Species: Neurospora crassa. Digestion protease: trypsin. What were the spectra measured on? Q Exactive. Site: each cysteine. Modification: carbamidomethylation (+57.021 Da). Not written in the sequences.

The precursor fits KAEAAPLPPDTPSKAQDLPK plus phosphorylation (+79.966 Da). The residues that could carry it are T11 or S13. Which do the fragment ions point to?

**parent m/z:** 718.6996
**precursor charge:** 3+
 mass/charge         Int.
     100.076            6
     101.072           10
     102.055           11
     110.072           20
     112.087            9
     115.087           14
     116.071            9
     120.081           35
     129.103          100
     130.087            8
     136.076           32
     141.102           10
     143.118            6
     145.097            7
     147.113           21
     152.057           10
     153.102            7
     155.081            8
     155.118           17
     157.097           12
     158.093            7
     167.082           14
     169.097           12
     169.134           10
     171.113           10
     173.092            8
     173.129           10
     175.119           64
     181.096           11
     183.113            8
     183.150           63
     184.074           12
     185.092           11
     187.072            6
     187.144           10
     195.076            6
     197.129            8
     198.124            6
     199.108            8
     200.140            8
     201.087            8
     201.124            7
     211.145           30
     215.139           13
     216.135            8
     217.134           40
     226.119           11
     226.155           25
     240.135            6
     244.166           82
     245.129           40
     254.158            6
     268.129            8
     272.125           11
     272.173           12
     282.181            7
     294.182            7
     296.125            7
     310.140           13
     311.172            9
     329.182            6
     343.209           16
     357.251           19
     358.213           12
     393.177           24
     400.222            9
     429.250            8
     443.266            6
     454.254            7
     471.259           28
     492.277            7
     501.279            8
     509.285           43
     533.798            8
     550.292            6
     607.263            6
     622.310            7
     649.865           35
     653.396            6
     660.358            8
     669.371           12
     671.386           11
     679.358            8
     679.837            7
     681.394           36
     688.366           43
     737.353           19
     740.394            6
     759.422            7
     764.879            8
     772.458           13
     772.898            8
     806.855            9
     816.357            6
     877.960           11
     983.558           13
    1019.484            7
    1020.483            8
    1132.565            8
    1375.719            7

Judged by y9(2+) at 492.277 and y9 at 983.558, the fit is to T11 and not to S13. Result: site T11, KAEAAPLPPDT(+79.97)PSKAQDLPK.

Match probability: 98%
Fragment assignments: y1-H2O = 129.103; y2 = 244.166; y13-H3PO4(2+) = 688.366; b7 = 681.394; b5 = 471.259; y2-H2O = 226.155; y1 = 147.113; y13(2+) = 737.353; y3 = 357.251; int(PPD) = 310.140; y9 = 983.558; int(AEA) = 272.125; imm. E = 102.055; imm. Q = 101.072; b4 = 400.222; b3-H2O = 311.172; y1-NH3 = 130.087; y10-H3PO4(2+) = 533.798; b2-NH3 = 183.113; b2 = 200.140; b9-H2O(2+) = 429.250; y9(2+) = 492.277; int(APL) = 282.181; y13-H3PO4 = 1375.719; b3 = 329.182; a7 = 653.396; int(AAP) = 240.135